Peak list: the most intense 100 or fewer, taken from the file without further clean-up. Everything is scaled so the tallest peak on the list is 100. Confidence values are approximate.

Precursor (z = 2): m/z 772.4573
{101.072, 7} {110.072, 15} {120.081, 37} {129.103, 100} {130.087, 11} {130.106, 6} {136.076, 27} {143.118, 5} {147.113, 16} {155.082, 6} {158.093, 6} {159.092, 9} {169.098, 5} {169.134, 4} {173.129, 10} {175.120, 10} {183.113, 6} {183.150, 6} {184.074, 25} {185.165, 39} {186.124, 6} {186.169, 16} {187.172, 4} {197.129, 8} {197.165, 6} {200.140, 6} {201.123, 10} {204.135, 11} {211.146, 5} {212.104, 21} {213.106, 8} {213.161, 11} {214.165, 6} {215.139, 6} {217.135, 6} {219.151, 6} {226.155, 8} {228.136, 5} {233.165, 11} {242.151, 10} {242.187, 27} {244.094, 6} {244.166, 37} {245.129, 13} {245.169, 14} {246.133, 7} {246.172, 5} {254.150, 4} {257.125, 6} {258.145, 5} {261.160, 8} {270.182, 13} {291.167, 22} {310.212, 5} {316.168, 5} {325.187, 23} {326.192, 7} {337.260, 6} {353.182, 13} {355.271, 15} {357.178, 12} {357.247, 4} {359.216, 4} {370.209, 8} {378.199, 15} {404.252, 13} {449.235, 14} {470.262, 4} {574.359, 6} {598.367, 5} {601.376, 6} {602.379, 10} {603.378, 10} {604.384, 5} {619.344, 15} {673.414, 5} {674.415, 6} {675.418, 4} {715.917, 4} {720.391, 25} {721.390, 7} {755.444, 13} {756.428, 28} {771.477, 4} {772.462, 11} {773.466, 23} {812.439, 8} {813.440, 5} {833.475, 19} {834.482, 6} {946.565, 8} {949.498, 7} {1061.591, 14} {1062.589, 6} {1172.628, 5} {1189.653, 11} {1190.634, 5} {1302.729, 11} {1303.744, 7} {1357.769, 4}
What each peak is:
mz,ion
101.072,immonium Q
129.103,y1-H2O
130.087,y1-NH3
130.106,y1-H2O 13C
147.113,y1
186.124,y2-H2O
204.135,y2
242.151,internal-GLA
242.187,b2
291.167,y3
337.260,b3-H2O
355.271,b3
357.178,internal-IQD
378.199,y4
404.252,b7-NH3^2
449.235,y5
470.262,internal-IQDI
619.344,y7
715.917,y14^2
720.391,y8
721.390,y8 13C
772.462,prec^2
833.475,y9
834.482,y9 13C
946.565,y10
1061.591,y11
1062.589,y11 13C
1172.628,y12-NH3
1189.653,y12
1302.729,y13
Peptide candidates:
1. LKIQDIITGLASSGK (near certain)
Mods: none | Molecular formula: C68H122N18O22 | Precursor mass error: +1.3 ppm | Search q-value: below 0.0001 | Protein: Glycylpeptide N-tetradecanoyltransferase (gtt-1, Q7S3C8) | Location: 136-150

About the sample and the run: Sample from Neurospora crassa. The digesting enzyme was trypsin. Mass spectrometer: Q Exactive.